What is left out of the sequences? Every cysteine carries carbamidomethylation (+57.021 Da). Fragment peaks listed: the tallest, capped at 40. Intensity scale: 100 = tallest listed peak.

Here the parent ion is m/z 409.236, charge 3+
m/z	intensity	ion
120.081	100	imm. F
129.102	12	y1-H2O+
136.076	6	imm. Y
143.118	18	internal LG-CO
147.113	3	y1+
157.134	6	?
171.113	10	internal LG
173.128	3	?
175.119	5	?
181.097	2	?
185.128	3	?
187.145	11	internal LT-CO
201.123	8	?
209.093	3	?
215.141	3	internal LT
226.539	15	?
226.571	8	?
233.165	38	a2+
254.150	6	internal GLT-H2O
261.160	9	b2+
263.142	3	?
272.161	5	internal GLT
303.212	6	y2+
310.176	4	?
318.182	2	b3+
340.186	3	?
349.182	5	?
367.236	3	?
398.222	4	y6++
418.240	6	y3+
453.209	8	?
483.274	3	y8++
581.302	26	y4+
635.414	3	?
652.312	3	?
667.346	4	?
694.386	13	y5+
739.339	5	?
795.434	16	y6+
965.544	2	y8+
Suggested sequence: FLGLTIYDRK
Confidence: very high, 99%
Monoisotopic mass: 1224.6867 Da
Bonds covered: 8 of 9
Neutral mass: 1224.686 Da

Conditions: Origin (species): Fervidobacterium changbaicum. Experimental condition: strain: CBS-1; genome: CP026721. The protein sample was treated with trypsin for digestion. Instrument = Orbitrap Exploris 480.